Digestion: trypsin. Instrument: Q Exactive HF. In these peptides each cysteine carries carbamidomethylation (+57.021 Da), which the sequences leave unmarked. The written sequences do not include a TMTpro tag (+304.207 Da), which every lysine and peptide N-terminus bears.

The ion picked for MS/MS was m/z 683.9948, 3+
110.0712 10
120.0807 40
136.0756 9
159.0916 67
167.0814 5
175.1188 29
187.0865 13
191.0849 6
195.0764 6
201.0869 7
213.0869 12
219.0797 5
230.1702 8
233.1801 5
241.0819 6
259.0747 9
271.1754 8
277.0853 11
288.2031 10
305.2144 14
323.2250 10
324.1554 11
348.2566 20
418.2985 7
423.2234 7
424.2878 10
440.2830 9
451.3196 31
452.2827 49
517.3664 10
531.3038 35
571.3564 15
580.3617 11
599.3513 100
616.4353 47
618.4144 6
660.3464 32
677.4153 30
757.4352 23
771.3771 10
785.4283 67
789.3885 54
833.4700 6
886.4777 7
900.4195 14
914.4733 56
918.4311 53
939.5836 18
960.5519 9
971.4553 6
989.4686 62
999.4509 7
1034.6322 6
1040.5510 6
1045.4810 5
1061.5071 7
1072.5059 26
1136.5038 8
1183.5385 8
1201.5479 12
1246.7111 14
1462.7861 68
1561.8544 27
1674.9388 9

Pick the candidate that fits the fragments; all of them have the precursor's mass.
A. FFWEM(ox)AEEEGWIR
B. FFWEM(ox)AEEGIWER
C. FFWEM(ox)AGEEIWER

A - FFWEM(ox)AEEEGWIR.

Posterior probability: 99%
Marked peaks:
F immonium	120.0807
W immonium	159.0916
y1	175.1188
internal M(ox)A-28	191.0849
internal AE	201.0869
internal M(ox)A	219.0797
internal EM(ox)-18	259.0747
y2-17	271.1754
internal EM(ox)	277.0853
y2	288.2031
tag ion	305.2144
a1	424.2878
b1	452.2827
y4	531.3038
a2	571.3564
b2	599.3513
y5	660.3464
a3	757.4352
y6-18	771.3771
b3	785.4283
y6	789.3885
a4	886.4777
y7-18	900.4195
b4	914.4733
y7	918.4311
y8-18	971.4553
y8	989.4686
b5	1061.5071
y9-64	1072.5059
y9	1136.5038
y10-64	1201.5479